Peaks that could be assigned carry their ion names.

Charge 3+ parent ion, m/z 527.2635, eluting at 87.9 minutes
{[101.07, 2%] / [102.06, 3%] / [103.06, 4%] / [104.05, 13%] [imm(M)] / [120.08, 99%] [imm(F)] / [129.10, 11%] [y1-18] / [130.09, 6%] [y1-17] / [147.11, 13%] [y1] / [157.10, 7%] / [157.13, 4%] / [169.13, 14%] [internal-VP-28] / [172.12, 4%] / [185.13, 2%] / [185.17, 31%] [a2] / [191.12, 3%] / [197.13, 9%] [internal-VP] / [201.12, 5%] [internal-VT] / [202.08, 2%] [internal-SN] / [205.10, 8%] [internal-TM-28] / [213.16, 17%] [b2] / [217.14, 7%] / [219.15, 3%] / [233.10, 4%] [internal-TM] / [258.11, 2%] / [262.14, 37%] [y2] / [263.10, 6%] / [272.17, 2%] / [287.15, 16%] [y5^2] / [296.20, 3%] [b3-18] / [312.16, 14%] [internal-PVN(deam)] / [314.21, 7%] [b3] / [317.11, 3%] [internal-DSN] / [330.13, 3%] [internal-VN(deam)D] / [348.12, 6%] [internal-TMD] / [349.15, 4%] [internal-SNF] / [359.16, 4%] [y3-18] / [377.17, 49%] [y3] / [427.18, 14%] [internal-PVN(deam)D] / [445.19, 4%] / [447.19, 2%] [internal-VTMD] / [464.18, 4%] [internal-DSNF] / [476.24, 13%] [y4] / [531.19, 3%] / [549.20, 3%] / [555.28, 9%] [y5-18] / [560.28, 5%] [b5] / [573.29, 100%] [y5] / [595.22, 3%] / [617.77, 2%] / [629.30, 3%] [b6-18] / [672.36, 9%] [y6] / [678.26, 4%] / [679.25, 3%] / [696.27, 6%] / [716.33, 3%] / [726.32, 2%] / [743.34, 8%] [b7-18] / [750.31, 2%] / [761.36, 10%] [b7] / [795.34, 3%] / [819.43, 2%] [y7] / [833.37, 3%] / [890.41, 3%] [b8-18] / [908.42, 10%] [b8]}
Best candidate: IVTMDSNFVPVN(deam)DK
Probability correct: 99%
Competing matches: none
Calculated mass: 1578.7600 Da
Share of listed intensity explained: 86%
Backbone bonds with an ion: 10 of 13
Protein: Alpha-2-macroglobulin-like protein 1 (A2ML1, A8K2U0)
Residues: 141-154
Precursor neutral mass: 1578.769 Da
Residues the ladder does not order: I1-V2, M4-D5, S6-N7

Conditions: Taxon: Homo sapiens. Experimental condition: material: saliva; clinical group: healthy; fraction: 4. Protein cleavage by trypsin. The spectra were recorded with HCD fragmentation.